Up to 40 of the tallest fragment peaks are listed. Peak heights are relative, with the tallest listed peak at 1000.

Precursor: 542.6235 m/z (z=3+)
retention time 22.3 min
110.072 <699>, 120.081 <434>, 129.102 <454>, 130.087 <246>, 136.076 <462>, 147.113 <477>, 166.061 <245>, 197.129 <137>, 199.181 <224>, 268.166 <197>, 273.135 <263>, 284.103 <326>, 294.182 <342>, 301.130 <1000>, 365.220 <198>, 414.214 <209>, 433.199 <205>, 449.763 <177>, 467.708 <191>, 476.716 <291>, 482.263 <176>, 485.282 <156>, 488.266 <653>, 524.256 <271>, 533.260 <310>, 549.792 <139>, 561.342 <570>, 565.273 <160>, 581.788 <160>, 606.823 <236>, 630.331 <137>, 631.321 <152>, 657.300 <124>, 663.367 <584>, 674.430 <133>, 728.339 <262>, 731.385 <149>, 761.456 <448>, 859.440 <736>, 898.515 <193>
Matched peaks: b2 (301.130) | immonium H (110.072) | y13+++ (488.266) | y12++ (663.367) | y5 (561.342) | y1 (147.113) | immonium Y (136.076) | y1-H2O (129.102) | y7 (761.456) | immonium F (120.081) | y2 (294.182) | b9++ (533.260) | b8++ (476.716) | b9-H2O++ (524.256) | a2 (273.135) | b6 (728.339) | y1-NH3 (130.087) | y11++ (606.823) | b3 (414.214) | b7++ (433.199) | y3 (365.220) | PVA internal (268.166) | y8 (898.515) | b8-H2O++ (467.708) | y8++ (449.763) | b10++ (581.788) | y9++ (485.282) | b11++ (631.321) | PV internal (197.129) | y6 (674.430) | b5 (657.300)
Peptide matches:
1) YHINEAHSLPVAFK (0.99)
Mods: none; Elemental formula: C76H112N20O20; Calculated monoisotopic mass: 1624.8362 Da; Precursor error: +7.7 ppm; Explained intensity: 82%; Backbone bonds with an ion: 12 of 13; Species: Methanococcus maripaludis

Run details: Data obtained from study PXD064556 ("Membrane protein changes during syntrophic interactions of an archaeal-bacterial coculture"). Species listed for the study: Nitratidesulfovibrio vulgaris str. Hildenborough and Methanococcus maripaludis S2. Experimental condition: treatment: monoculture; material: whole cells; medium: CCMA medium, anaerobic, 37 °C; time: stationary phase. The proteins had been digested by trypsin. The spectra come from Orbitrap Exploris 480, and fragmentation was by HCD.